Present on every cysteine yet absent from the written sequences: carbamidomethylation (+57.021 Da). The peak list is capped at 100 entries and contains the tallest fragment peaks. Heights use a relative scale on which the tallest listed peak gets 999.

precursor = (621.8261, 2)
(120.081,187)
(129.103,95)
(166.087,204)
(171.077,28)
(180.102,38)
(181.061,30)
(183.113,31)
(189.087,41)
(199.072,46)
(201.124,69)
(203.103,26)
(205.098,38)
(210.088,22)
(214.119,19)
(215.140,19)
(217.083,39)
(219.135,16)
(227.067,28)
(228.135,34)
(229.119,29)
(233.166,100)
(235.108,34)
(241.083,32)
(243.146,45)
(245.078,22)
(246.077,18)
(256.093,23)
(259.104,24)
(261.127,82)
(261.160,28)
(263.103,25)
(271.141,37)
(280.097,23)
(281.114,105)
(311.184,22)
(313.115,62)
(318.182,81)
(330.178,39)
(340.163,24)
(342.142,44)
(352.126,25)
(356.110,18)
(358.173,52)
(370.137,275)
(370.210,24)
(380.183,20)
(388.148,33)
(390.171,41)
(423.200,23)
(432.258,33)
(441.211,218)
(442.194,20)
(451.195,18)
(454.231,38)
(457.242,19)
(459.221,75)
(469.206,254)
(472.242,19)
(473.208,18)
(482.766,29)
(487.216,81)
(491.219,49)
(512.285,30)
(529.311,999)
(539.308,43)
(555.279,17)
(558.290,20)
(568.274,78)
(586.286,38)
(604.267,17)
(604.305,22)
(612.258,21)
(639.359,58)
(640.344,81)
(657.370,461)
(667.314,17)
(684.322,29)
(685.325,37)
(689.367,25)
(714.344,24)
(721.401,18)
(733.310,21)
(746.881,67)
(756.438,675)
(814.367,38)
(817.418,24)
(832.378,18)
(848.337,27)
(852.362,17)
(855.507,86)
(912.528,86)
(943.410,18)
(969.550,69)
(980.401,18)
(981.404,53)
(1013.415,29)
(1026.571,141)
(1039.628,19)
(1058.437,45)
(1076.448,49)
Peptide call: ESGGGVVQPGRSL, 99%
Calculated monoisotopic mass: 1241.6364 Da | Backbone bonds with an ion: 9 of 12 | Neutral mass: 1241.638 Da | Order not shown by the fragments: E1-S2, G10-R11, S12-L13
What each peak is:
* 189.087 = a2
* 199.072 = b2-H2O
* 201.124 = y2-H2O
* 214.119 = GGV internal
* 217.083 = b2
* 219.135 = y2
* 228.135 = VQ internal
* 256.093 = b3-H2O
* 259.104 = SGGG internal
* 271.141 = GGGV internal
* 311.184 = PGR internal
* 313.115 = b4-H2O
* 370.137 = b5-H2O
* 370.210 = y7-NH3(2+)
* 388.148 = b5
* 432.258 = y4
* 459.221 = a6
* 469.206 = b6-H2O
* 487.216 = b6
* 512.285 = y5-NH3
* 529.311 = y5
* 558.290 = a7
* 568.274 = b7-H2O
* 586.286 = b7
* 639.359 = y6-H2O
* 640.344 = y6-NH3
* 657.370 = y6
* 714.344 = b8
* 756.438 = y7
* 855.507 = y8
* 912.528 = y9
* 969.550 = y10
* 1026.571 = y11

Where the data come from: The biological material was derived from Homo sapiens. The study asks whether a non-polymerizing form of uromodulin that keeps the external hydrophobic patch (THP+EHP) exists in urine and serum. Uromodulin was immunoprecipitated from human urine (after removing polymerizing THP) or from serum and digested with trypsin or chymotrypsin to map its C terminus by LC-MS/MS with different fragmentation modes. The sample: method: Orbitrap Fusion Lumos, chymotrypsin digest, EThcD. Proteins were proteolysed with chymotrypsin. Fragmentation technique: HCD.